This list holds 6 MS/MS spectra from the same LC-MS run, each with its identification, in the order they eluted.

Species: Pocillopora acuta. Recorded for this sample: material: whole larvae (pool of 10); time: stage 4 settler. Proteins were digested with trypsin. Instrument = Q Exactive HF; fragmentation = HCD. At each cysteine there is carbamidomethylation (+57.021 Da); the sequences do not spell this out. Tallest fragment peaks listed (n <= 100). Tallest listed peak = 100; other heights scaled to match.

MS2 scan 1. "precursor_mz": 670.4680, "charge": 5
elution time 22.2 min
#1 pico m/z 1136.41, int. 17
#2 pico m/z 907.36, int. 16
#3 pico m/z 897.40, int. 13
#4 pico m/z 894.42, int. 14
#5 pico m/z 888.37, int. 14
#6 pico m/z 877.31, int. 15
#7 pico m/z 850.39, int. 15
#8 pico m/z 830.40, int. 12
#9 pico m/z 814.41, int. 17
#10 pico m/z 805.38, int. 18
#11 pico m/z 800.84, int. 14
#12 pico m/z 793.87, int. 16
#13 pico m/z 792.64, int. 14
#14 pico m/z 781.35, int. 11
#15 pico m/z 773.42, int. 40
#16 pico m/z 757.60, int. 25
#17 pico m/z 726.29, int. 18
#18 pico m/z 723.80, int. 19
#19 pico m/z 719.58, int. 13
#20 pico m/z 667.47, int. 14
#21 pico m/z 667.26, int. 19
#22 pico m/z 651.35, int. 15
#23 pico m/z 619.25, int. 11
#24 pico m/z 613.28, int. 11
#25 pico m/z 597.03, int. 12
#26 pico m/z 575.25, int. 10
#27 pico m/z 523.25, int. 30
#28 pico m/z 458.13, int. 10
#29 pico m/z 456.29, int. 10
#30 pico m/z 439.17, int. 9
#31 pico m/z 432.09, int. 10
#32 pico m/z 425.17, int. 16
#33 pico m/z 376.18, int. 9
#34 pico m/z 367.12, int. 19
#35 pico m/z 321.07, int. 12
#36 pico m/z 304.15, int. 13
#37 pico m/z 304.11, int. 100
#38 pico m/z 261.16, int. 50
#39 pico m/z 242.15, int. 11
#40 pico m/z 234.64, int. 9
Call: CCHPQGHPNSFEHCYDEDYTYKFDNK
Match probability: 90%
Other possibilities: none found
Modified residues: only the fixed ones; Calculated mass: 3347.3131 Da; Precursor mass error: -2.8 ppm
Peak identities: 261.16 -> y2, 321.07 -> b2, 376.18 -> y3, 439.17 -> b7 2+, 458.13 -> b3, 523.25 -> y4, 575.25 -> int(PNSFE), 651.35 -> y5, 726.29 -> b12 2+, 757.60 -> b18 3+, 800.84 -> y12 2+, 814.41 -> y6, 877.31 -> b7

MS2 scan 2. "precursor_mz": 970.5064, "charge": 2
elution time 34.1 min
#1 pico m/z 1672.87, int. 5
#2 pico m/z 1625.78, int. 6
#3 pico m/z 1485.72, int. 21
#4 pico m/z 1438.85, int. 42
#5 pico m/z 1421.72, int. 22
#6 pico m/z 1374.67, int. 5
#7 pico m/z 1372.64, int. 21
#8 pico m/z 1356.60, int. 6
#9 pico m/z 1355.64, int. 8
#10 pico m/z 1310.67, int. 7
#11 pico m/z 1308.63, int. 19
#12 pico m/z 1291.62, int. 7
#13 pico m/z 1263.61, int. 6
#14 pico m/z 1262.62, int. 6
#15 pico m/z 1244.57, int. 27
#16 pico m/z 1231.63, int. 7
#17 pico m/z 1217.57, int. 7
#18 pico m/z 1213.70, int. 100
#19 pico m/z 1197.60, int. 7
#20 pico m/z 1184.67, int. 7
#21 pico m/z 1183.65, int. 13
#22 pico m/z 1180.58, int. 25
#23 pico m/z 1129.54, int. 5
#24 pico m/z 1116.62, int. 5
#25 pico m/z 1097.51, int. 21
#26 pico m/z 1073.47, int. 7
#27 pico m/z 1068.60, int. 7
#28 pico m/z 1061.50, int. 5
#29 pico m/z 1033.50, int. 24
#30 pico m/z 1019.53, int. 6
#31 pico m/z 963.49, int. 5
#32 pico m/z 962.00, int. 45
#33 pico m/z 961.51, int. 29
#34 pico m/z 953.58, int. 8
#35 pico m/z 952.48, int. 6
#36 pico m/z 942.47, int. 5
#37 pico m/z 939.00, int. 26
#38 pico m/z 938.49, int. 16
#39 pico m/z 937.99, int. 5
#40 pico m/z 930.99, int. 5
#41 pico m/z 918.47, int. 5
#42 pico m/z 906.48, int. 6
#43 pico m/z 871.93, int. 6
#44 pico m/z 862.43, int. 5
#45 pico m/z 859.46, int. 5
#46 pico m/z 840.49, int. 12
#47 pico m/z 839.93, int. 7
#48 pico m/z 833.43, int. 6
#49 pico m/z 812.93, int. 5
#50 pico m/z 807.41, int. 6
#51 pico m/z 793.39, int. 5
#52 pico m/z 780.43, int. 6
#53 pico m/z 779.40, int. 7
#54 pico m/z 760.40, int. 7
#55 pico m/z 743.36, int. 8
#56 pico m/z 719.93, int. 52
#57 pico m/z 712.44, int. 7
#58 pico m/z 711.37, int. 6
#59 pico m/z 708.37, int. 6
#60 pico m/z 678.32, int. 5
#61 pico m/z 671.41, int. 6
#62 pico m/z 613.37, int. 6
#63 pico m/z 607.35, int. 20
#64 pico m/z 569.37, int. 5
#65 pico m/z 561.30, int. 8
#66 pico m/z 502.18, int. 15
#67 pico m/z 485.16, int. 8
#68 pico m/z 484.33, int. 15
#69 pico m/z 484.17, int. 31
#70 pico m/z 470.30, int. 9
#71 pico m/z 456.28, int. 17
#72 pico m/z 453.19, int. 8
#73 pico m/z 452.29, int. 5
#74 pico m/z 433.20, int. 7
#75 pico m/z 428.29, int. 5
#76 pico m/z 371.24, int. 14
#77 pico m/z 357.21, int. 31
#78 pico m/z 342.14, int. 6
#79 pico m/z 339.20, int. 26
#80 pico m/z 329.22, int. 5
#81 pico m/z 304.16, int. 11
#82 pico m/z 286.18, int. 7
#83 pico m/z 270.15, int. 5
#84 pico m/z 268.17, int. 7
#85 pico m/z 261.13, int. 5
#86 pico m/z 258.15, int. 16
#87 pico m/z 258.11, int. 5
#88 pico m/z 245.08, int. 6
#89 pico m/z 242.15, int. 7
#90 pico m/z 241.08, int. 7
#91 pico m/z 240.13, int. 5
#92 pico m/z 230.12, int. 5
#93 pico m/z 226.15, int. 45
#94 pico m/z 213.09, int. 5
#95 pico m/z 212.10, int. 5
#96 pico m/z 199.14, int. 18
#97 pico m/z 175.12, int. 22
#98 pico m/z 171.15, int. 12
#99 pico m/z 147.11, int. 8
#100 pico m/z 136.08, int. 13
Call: QEEDPKPYLQVELPVR
Match probability: 99%
Other possibilities: none found
Modified residues: none; Calculated mass: 1939.0051 Da; Precursor mass error: -3.5 ppm
Peak identities: 136.08 -> Imm-Y, 175.12 -> y1, 230.12 -> a2, 241.08 -> b2-NH3, 258.11 -> b2, 371.24 -> y3, 484.17 -> b4-H2O, 484.33 -> y4, 502.18 -> b4, 607.35 -> y10 2+, 613.37 -> y5, 671.41 -> y11 2+, 712.44 -> y6, 719.93 -> y12 2+, 833.43 -> y14-NH3 2+, 840.49 -> y7, 906.48 -> y15 2+, 953.58 -> y8, 961.51 -> precursor-H2O 2+, 962.00 -> precursor-NH3 2+, 1116.62 -> y9, 1213.70 -> y10, 1438.85 -> y12

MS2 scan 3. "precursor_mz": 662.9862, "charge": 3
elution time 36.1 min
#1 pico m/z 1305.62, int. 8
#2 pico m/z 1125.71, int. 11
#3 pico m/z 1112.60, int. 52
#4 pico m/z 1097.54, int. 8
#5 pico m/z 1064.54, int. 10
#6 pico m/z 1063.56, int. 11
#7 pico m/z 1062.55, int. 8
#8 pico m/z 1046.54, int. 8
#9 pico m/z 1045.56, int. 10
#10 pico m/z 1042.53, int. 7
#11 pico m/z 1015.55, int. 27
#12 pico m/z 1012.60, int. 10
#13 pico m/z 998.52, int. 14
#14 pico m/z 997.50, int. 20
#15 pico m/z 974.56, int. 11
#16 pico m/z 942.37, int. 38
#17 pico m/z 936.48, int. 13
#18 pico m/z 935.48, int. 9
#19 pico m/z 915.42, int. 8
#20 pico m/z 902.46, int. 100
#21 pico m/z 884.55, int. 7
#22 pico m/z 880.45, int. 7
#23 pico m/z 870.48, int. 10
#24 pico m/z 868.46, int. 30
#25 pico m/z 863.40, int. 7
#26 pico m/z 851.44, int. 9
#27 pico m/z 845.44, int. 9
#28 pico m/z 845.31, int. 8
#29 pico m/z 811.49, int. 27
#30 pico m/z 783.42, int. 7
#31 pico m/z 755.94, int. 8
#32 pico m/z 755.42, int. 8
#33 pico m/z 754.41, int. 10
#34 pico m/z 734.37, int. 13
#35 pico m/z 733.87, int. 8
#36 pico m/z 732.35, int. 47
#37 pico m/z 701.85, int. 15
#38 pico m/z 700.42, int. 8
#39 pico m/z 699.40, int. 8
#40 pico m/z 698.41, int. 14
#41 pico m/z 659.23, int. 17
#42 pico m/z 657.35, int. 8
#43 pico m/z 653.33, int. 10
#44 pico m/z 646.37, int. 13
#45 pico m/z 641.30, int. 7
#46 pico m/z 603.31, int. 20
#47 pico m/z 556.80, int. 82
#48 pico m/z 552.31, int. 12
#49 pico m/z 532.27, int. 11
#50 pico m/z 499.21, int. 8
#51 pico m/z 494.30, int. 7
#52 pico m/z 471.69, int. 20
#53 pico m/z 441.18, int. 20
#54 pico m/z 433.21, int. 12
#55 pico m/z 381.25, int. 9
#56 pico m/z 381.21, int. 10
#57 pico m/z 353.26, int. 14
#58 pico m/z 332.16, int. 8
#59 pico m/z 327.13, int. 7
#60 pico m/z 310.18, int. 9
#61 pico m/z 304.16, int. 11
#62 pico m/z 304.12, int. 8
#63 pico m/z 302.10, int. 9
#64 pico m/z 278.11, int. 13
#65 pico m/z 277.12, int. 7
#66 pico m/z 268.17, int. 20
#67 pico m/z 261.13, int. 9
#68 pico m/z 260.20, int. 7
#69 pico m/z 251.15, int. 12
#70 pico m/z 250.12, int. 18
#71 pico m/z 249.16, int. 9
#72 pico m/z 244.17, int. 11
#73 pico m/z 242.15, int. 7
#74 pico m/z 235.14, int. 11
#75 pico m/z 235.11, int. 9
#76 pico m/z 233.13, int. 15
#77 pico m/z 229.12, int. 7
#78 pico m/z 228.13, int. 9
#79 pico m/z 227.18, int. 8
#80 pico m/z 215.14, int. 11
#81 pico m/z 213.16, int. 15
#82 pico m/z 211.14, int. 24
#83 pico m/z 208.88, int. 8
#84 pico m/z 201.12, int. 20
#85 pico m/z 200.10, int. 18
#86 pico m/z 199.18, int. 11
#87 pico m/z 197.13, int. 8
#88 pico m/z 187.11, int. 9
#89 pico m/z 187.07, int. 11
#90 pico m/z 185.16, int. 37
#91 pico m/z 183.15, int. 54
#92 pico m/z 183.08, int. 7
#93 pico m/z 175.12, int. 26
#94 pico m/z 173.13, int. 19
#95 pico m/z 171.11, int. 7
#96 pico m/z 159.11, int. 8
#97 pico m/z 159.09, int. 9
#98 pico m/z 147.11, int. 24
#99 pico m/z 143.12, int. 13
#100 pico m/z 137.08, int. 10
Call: NYYVTYSVEGGPYLAYK
Match probability: 90%
Other possibilities: none found
Modified residues: none; Calculated mass: 1985.9411 Da; Precursor mass error: -2.2 ppm
Peak identities: 147.11 -> y1, 250.12 -> a2, 278.11 -> b2, 310.18 -> y2, 381.21 -> y3, 441.18 -> b3, 494.30 -> y4, 641.30 -> b5, 657.35 -> y5, 754.41 -> y6, 851.44 -> y8-NH3, 868.46 -> y8, 997.50 -> y9

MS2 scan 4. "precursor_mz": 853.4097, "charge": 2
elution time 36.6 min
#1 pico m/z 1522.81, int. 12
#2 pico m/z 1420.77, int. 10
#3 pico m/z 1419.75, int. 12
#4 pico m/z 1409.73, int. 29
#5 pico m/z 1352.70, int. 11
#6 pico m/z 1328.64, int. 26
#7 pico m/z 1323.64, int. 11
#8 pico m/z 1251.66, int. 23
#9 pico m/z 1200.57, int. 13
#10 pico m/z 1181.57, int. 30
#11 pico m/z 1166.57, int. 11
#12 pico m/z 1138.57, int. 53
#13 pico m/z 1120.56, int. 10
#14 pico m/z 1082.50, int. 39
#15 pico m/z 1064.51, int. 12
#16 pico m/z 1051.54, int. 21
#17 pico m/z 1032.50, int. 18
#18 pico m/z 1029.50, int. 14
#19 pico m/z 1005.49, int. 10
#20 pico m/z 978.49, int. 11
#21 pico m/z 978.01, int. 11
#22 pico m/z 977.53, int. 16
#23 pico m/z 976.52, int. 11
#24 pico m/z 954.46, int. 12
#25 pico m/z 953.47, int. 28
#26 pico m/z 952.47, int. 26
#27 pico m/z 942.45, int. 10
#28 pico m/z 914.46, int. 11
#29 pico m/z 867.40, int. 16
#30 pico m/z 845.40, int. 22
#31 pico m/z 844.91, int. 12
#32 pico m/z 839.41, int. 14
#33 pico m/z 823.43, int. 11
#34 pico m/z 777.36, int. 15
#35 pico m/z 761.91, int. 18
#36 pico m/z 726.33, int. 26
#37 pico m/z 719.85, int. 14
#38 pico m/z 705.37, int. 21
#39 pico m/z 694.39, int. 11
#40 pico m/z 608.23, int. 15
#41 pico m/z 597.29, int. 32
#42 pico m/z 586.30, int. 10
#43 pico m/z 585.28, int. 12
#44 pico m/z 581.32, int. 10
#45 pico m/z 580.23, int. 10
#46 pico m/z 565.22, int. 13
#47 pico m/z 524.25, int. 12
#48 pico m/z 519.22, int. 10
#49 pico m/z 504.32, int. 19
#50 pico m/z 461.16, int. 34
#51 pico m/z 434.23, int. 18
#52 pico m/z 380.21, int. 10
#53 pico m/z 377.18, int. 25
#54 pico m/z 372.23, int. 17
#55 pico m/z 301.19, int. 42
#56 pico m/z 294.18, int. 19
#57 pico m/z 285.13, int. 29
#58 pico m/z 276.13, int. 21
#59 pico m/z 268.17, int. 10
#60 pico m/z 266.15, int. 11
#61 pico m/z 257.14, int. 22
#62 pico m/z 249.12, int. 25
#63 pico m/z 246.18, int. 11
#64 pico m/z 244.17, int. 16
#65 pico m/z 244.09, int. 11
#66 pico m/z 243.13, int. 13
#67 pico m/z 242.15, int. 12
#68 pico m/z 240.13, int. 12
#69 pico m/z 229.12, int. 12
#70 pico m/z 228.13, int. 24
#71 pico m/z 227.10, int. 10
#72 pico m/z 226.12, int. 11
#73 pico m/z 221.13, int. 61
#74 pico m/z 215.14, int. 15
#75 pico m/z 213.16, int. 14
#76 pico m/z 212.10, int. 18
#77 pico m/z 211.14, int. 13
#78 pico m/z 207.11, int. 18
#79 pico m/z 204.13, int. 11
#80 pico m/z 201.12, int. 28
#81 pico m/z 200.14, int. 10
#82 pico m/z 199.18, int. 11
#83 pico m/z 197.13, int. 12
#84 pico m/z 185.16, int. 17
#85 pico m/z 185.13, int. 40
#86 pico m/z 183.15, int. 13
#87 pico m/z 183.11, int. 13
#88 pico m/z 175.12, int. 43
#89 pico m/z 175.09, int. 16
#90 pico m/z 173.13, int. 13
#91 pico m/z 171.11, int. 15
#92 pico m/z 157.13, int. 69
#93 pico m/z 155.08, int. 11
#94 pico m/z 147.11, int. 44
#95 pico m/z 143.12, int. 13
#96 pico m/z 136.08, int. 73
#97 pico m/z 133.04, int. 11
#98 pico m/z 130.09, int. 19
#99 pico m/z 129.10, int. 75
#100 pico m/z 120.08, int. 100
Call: TFQFVEDIEYGTEK
Match probability: 90%
Other possibilities: none found
Modified residues: none; Calculated mass: 1704.7883 Da; Precursor mass error: +9.7 ppm
Peak identities: 120.08 -> Imm-F, 129.10 -> y1-H2O, 130.09 -> y1-NH3, 136.08 -> Imm-Y, 147.11 -> y1, 221.13 -> a2, 249.12 -> b2, 377.18 -> b3, 434.23 -> y4, 524.25 -> b4, 597.29 -> y5, 726.33 -> y6, 839.41 -> y7, 867.40 -> b7

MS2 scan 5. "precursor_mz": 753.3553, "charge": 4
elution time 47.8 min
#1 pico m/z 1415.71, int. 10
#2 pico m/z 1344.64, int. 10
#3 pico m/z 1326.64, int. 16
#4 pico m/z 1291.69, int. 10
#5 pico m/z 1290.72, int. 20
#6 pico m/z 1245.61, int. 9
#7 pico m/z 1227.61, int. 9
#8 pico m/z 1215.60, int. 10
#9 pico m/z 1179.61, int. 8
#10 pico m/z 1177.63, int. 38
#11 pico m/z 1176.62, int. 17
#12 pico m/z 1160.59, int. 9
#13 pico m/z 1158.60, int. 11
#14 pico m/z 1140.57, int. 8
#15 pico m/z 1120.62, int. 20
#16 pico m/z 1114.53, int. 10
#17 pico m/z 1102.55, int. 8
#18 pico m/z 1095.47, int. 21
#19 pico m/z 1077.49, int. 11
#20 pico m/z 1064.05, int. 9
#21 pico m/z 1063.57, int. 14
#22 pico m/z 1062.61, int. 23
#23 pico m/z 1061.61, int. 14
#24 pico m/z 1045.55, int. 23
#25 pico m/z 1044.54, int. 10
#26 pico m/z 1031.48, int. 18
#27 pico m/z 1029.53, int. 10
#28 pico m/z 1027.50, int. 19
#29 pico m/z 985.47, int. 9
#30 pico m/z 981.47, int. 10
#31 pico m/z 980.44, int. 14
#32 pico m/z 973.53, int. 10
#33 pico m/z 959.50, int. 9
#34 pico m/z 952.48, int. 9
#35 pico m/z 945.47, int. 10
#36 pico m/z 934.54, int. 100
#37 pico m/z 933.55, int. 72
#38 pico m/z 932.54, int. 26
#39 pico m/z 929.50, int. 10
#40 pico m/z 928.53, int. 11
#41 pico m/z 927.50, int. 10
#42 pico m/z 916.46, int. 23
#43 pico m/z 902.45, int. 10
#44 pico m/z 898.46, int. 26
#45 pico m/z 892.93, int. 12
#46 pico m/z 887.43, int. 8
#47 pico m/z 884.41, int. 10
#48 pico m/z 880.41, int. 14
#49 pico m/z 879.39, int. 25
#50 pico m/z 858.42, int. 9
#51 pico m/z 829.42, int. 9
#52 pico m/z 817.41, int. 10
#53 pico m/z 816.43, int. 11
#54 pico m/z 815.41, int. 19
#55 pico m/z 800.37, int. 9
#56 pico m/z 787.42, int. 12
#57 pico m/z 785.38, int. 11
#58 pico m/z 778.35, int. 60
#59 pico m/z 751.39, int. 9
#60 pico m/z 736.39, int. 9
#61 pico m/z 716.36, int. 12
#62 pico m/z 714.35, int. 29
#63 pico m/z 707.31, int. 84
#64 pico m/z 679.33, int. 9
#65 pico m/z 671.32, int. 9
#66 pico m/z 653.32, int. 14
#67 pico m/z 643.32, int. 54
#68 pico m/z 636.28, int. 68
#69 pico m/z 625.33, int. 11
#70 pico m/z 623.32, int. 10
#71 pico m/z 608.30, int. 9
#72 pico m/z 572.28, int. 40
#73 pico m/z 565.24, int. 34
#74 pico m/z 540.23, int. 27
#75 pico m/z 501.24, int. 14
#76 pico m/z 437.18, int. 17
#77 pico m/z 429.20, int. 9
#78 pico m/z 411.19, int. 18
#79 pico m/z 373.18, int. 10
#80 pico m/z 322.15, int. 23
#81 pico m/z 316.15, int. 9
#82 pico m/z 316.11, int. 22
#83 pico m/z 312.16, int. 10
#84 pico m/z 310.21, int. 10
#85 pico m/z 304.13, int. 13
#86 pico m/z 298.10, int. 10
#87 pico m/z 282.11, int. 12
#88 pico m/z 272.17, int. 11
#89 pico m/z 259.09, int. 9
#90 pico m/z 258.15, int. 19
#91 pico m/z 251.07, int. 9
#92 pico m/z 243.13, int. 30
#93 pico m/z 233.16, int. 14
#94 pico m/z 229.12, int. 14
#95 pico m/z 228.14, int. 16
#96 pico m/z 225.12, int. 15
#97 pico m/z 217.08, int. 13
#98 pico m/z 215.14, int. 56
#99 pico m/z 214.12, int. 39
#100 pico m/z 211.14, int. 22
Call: ELGEELESLKSELEESIDTTAAAQDM[Oxidation]R
Match probability: 99%
Other possibilities: none found
Modified residues: oxidation on M26; Calculated mass: 3009.3972 Da; Precursor mass error: -1.7 ppm
Peak identities: 214.12 -> int(AAA), 215.14 -> a2, 225.12 -> b2-H2O, 243.13 -> b2, 258.15 -> y2-CH4SO, 298.10 -> int(GEE-H2O), 316.11 -> int(GEE), 316.15 -> int(SID), 322.15 -> y2, 373.18 -> y3-CH4SO, 411.19 -> b4-H2O, 429.20 -> b4, 437.18 -> y3, 501.24 -> y4-CH4SO, 540.23 -> b5-H2O, 565.24 -> y4, 572.28 -> y5-CH4SO, 608.30 -> b11 2+, 636.28 -> y5, 643.32 -> y6-CH4SO, 653.32 -> b6-H2O, 671.32 -> b6, 707.31 -> y6, 778.35 -> y7, 785.38 -> b14-NH3 2+, 800.37 -> b7, 858.42 -> b15 2+, 879.39 -> y8, 892.93 -> b16-H2O 2+, 980.44 -> y9, 1031.48 -> y10-CH4SO, 1095.47 -> y10, 1215.60 -> b11, 1326.64 -> b12-H2O, 1344.64 -> b12

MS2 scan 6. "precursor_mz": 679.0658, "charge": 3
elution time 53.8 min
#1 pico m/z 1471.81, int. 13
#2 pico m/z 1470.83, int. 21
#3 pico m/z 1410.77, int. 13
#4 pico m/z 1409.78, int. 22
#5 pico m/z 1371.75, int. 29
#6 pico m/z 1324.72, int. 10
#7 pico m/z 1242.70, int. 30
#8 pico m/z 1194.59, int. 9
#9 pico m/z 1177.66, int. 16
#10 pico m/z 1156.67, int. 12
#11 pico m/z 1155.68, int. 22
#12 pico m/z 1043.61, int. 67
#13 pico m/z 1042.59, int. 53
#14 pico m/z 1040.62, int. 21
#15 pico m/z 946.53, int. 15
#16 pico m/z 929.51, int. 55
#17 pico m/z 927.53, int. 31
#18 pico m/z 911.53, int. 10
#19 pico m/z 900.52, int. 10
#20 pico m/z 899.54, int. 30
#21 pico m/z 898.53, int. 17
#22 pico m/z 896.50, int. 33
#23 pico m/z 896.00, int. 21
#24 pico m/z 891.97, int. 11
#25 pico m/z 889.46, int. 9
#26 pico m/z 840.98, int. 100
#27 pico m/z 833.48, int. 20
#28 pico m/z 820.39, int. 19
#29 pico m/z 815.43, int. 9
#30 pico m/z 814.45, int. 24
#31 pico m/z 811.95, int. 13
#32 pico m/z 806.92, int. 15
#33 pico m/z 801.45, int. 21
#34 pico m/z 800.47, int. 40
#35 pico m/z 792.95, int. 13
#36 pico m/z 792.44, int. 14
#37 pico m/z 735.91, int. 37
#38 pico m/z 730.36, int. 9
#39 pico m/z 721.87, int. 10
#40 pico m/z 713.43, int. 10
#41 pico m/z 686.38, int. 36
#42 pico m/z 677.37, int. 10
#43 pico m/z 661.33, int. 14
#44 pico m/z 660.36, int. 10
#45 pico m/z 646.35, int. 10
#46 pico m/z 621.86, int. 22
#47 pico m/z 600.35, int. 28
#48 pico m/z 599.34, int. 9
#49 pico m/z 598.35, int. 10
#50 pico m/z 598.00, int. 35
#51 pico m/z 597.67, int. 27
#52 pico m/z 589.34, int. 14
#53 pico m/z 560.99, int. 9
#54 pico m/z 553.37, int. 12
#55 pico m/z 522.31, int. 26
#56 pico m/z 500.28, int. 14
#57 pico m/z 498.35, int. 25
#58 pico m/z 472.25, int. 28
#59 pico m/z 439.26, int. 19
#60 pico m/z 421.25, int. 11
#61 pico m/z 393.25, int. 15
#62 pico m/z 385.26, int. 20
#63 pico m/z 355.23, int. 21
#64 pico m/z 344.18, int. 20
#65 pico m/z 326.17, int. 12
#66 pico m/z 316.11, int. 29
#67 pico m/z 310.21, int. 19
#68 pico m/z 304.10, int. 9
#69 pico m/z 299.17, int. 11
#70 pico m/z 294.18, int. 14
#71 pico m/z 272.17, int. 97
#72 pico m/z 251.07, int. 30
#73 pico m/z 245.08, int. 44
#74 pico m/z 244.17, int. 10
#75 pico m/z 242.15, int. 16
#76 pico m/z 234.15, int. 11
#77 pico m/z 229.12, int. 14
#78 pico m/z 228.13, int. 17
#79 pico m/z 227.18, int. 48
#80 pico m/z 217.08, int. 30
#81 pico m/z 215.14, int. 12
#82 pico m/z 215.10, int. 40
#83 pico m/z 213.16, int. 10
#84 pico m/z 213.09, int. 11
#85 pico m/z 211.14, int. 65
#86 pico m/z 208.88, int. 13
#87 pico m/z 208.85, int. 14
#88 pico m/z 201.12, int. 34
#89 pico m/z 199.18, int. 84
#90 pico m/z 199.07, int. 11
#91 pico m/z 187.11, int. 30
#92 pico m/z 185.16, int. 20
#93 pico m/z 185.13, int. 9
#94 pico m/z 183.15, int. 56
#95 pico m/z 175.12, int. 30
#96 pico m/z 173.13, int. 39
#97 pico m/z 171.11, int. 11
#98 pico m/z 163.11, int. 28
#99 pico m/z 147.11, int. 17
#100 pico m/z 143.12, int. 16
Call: LLQPLVESLLESLKAEPR
Match probability: 99%
Other possibilities: none found
Modified residues: none; Calculated mass: 2034.1725 Da; Precursor mass error: +1.5 ppm
Peak identities: 175.12 -> y1, 199.18 -> a2, 227.18 -> b2, 272.17 -> y2, 310.21 -> int(PLV), 355.23 -> b3, 439.26 -> int(PLVE), 472.25 -> y4, 560.99 -> y15 3+, 600.35 -> y5, 621.86 -> y11 2+, 677.37 -> y12-H2O 2+, 686.38 -> y12 2+, 713.43 -> y6, 735.91 -> y13 2+, 800.47 -> y7, 840.98 -> y15 2+, 896.00 -> y16-H2O 2+, 896.50 -> y16-NH3 2+, 929.51 -> y8, 1042.59 -> y9, 1155.68 -> y10, 1242.70 -> y11, 1371.75 -> y12, 1470.83 -> y13